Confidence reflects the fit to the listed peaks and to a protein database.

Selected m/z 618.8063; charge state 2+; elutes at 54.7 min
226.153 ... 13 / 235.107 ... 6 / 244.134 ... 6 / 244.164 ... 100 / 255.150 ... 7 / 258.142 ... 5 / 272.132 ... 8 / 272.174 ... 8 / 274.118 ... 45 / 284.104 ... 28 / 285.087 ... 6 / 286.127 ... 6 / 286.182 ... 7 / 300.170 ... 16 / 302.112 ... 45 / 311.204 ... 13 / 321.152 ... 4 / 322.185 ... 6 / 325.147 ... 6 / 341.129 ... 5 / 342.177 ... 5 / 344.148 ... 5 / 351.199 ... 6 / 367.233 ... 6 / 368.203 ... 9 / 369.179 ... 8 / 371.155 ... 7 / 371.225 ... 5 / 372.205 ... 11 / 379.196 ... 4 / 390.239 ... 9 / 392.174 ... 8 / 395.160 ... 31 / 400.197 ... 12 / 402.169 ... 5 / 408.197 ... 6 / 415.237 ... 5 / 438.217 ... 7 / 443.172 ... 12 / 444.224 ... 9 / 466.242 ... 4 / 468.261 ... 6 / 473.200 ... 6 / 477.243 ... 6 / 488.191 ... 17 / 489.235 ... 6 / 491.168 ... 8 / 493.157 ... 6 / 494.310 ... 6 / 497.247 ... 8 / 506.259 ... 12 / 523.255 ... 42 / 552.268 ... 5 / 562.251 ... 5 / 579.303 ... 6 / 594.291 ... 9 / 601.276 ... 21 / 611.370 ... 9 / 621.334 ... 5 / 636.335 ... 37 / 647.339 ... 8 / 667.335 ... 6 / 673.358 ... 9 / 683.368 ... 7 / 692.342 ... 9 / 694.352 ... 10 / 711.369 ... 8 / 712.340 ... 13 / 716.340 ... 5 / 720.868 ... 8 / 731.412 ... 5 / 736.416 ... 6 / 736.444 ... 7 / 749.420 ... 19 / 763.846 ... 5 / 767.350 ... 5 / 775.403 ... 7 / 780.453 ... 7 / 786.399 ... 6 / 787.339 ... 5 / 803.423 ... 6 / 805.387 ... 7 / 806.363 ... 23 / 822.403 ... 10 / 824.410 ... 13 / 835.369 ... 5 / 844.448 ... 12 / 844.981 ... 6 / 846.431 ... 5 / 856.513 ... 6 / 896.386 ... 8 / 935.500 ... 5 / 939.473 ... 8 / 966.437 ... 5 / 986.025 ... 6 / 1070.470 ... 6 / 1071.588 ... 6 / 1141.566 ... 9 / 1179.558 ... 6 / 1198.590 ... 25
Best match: DWWLIKC[+47.9847]PK, high, 90%
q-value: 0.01 | Measured neutral mass: 1235.598 Da
Fragment annotation: 226.153: y2-H2O | 244.164: y2 | 274.118: a2 | 284.104: b2-H2O | 302.112: b2 | 395.160: y3 | 468.261: y7++ | 488.191: b3 | 506.259: LIKC[+47.9847] internal | 523.255: y4 | 601.276: b4 | 636.335: y5 | 749.420: y6 | 935.500: y7

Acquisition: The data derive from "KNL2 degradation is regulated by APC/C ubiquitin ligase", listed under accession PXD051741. organism=Arabidopsis thaliana. For digestion, trypsin was used. MS used: maXis.